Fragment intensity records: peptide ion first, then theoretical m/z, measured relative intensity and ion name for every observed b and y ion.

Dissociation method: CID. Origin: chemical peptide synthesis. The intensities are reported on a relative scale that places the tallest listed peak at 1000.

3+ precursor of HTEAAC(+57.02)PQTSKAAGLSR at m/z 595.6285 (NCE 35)
239.114 : 118 b2; 262.151 : 88 y2; 351.716 : 59 y7²⁺; 368.156 : 29 b3; 384.161 : 29 b7²⁺;
395.233 : 59 y8²⁺; 432.257 : 147 y4; 439.194 : 59 b4; 445.756 : 88 y9²⁺; 448.190 : 59 b8²⁺;
498.714 : 88 b9²⁺; 503.294 : 265 y5; 510.231 : 206 b5; 542.230 : 265 b10²⁺; 558.312 : 500 y11²⁺;
574.331 : 941 y6; 606.277 : 29 b11²⁺; 638.327 : 118 y12²⁺; 641.796 : 59 b12²⁺; 670.261 : 177 b6;
673.846 : 177 y13²⁺; 677.314 : 29 b13²⁺; 702.426 : 118 y7; 705.825 : 59 b14²⁺; 709.364 : 294 y14²⁺;
762.367 : 59 b15²⁺; 773.886 : 1000 y15²⁺; 789.458 : 177 y8; 805.883 : 59 b16²⁺; 824.410 : 735 y16²⁺;
890.505 : 147 y9; 895.373 : 59 b8; 996.420 : 29 b9; 1115.617 : 88 y11

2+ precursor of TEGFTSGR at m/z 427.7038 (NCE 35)
231.098 : 460 b2; 232.140 : 50 y2; 288.119 : 70 b3; 319.172 : 60 y3; 377.180 : 10 y7²⁺;
420.220 : 230 y4; 435.187 : 40 b4; 536.235 : 20 b5; 567.289 : 70 y5; 623.267 : 10 b6;
624.310 : 1000 y6; 753.353 : 10 y7

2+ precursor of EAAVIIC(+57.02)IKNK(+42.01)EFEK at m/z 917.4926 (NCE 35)
272.124 : 30 b3; 276.155 : 10 y2; 371.193 : 130 b4; 423.224 : 170 y3; 482.759 : 10 y7²⁺;
484.277 : 200 b5; 499.789 : 20 b9²⁺; 552.266 : 120 y4; 597.361 : 90 b6; 619.316 : 100 y9²⁺;
641.863 : 30 b11²⁺; 675.858 : 170 y10²⁺; 706.384 : 30 b12²⁺; 722.372 : 160 y5; 732.400 : 410 y11²⁺;
757.391 : 170 b7; 779.919 : 20 b13²⁺; 781.934 : 290 y12²⁺; 817.453 : 210 y13²⁺; 836.415 : 630 y6;
844.440 : 50 b14²⁺; 852.971 : 170 y14²⁺; 870.475 : 140 b8; 964.510 : 460 y7; 998.570 : 40 b9;
1077.594 : 370 y8; 1112.613 : 50 b10; 1237.625 : 1000 y9; 1282.719 : 90 b11; 1350.709 : 830 y10;
1411.761 : 160 b12; 1463.793 : 470 y11; 1558.830 : 50 b13; 1562.861 : 30 y12; 1687.872 : 80 b14

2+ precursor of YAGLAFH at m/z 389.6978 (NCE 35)
156.077 : 180 y1; 235.108 : 440 b2; 292.129 : 60 b3; 303.145 : 50 y2; 374.182 : 260 y3;
405.213 : 50 b4; 476.250 : 40 b5; 487.266 : 50 y4; 544.288 : 1000 y5; 615.325 : 120 y6;
623.319 : 50 b6

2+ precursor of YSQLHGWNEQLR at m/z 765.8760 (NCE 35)
251.103 : 25 b2; 288.203 : 25 y2; 343.666 : 38 b6²⁺; 379.161 : 63 b3; 416.262 : 76 y3;
423.217 : 38 y6²⁺; 436.706 : 51 b7²⁺; 451.728 : 38 y7²⁺; 492.245 : 63 b4; 520.257 : 240 y8²⁺;
545.304 : 165 y4; 558.249 : 25 b9²⁺; 576.799 : 190 y9²⁺; 622.278 : 38 b10²⁺; 629.304 : 329 b5;
640.828 : 51 y10²⁺; 659.347 : 177 y5; 678.820 : 13 b11²⁺; 684.344 : 253 y11²⁺; 686.326 : 165 b6;
845.426 : 190 y6; 872.405 : 127 b7; 902.448 : 1000 y7; 986.448 : 38 b8; 1039.507 : 709 y8;
1115.490 : 38 b9; 1152.591 : 101 y9; 1280.649 : 13 y10; 1356.633 : 76 b11

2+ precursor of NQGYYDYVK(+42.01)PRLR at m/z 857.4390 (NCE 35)
243.109 : 30 b2; 288.203 : 30 y2; 300.130 : 80 b3; 405.769 : 10 y6²⁺; 463.194 : 80 b4;
487.301 : 630 y7²⁺; 541.357 : 190 y4; 544.814 : 40 y8²⁺; 626.257 : 50 b5; 707.878 : 70 y10²⁺;
711.462 : 140 y5; 736.388 : 250 y11²⁺; 741.284 : 150 b6; 800.418 : 30 y12²⁺; 810.531 : 50 y6;
904.347 : 20 b7; 973.594 : 1000 y7; 1003.416 : 50 b8; 1088.621 : 70 y8; 1173.521 : 40 b9;
1251.684 : 50 y9; 1426.675 : 40 b11; 1471.769 : 30 y11; 1539.759 : 120 b12

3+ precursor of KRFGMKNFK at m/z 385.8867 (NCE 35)
147.113 : 35 y1; 268.663 : 18 y4²⁺; 362.694 : 35 y6²⁺; 374.718 : 1000 b6²⁺; 408.224 : 35 y3;
432.272 : 18 b3; 436.228 : 35 y7²⁺; 505.274 : 105 b8²⁺; 514.279 : 246 y8²⁺; 536.319 : 35 y4

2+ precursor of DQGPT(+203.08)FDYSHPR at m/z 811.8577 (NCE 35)
244.093 : 40 b2; 272.172 : 240 y2; 301.114 : 30 b3; 409.231 : 80 y3; 461.214 : 20 y7²⁺;
496.263 : 110 y4; 659.326 : 330 y5; 661.804 : 80 y9²⁺; 676.276 : 20 b10²⁺; 690.315 : 400 y10²⁺;
702.294 : 590 b5; 724.802 : 50 b11²⁺; 754.344 : 1000 y11²⁺; 774.353 : 120 y6; 921.421 : 70 y7;
964.389 : 70 b7; 1225.548 : 10 y8; 1322.601 : 20 y9; 1351.544 : 130 b10; 1379.623 : 50 y10;
1448.596 : 10 b11

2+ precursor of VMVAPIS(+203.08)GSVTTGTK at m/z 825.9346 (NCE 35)
231.116 : 30 b2; 248.160 : 20 y2; 305.182 : 50 y3; 330.185 : 390 b3; 375.703 : 10 y8²⁺;
401.222 : 860 b4; 406.230 : 250 y4; 498.274 : 90 b5; 507.277 : 180 y5; 577.301 : 40 y10²⁺;
606.346 : 50 y6; 611.359 : 190 b6; 625.827 : 270 y11²⁺; 661.346 : 300 y12²⁺; 693.378 : 220 y7;
710.880 : 220 y13²⁺; 750.399 : 470 y8; 901.470 : 20 b7; 958.491 : 30 b8; 1040.511 : 130 y9;
1045.523 : 30 b9; 1144.592 : 90 b10; 1245.640 : 250 b11; 1250.647 : 1000 y11; 1321.685 : 230 y12;
1420.753 : 30 y13

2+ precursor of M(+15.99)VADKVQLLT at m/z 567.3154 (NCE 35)
233.150 : 30 y2; 247.111 : 30 b2; 318.148 : 20 b3; 346.234 : 10 y3; 394.702 : 20 b7²⁺;
433.175 : 30 b4; 451.244 : 270 b8²⁺; 474.292 : 20 y4; 493.798 : 180 y9²⁺; 507.786 : 1000 b9²⁺;
660.339 : 30 b6; 701.456 : 10 y6; 788.397 : 70 b7; 816.483 : 30 y7; 887.520 : 80 y8;
901.481 : 170 b8; 986.588 : 20 y9; 1014.565 : 30 b9

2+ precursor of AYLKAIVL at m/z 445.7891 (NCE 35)
132.102 : 120 y1; 231.170 : 160 y2; 235.108 : 230 b2; 344.254 : 20 y3; 348.192 : 80 b3;
380.242 : 110 b7²⁺; 410.271 : 20 y7²⁺; 415.292 : 30 y4; 476.287 : 20 b4; 543.386 : 140 y5;
547.324 : 20 b5; 656.471 : 580 y6; 660.408 : 300 b6; 759.476 : 1000 b7

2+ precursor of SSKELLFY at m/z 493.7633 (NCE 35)
175.071 : 20 b2; 182.081 : 470 y1; 303.166 : 20 b3; 329.150 : 600 y2; 329.692 : 90 b6²⁺;
403.226 : 180 b7²⁺; 432.209 : 20 b4; 442.234 : 140 y3; 450.247 : 20 y7²⁺; 545.293 : 200 b5;
555.318 : 10 y4; 658.377 : 620 b6; 684.360 : 20 y5; 805.445 : 1000 b7; 812.455 : 90 y6